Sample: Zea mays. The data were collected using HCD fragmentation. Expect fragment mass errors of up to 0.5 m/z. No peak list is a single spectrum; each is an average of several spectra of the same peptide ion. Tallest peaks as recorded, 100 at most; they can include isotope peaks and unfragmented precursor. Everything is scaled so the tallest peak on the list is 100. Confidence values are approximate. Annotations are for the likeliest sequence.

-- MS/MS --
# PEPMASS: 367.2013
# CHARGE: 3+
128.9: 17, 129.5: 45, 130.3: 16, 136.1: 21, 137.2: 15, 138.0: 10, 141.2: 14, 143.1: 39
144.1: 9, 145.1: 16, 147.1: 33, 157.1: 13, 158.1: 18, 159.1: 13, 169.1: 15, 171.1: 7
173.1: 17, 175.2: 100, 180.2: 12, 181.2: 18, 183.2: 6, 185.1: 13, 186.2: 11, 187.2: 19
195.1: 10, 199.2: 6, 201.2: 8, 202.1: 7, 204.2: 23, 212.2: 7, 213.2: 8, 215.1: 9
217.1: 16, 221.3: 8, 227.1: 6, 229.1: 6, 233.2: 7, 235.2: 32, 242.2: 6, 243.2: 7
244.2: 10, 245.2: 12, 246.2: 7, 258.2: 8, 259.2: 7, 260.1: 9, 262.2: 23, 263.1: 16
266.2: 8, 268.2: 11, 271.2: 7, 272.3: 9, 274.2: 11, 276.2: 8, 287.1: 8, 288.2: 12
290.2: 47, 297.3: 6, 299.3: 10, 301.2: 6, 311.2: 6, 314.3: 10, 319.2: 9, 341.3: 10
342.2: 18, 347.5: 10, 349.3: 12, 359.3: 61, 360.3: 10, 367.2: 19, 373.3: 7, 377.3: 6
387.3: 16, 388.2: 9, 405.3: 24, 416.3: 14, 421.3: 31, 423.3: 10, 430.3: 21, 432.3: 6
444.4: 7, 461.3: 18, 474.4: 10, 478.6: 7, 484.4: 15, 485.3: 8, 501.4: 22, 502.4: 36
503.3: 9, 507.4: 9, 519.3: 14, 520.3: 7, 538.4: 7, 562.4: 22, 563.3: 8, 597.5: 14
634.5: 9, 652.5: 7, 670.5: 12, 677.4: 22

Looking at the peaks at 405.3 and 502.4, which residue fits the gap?
Gap of 97.1 observed, consistent with residue mass 97.1 for proline (P).

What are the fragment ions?
175.2 -> y1, 244.2 -> y2-H2O, 245.2 -> y2-NH3, 258.2 -> b2-H2O, 262.2 -> y2, 276.2 -> b2, 341.3 -> y3-H2O, 342.2 -> y3-NH3, 359.3 -> y3, 360.3 -> y3 13C, 377.3 -> a3, 387.3 -> b3-H2O, 405.3 -> b3, 430.3 -> y4, 484.4 -> b4-H2O or y5-NH3, 501.4 -> y5, 502.4 -> b4, 503.3 -> b4 13C, 670.5 -> b6

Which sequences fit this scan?
  KFEPPAAPSR (prob. 0.99)

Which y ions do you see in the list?
y1, y2, y3, y4 and y5.

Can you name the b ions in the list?
b2, b3, b4 and b6.

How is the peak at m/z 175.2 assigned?
m/z: 175.2 | Ion: y1 | Description: the last residue (R), charge 1+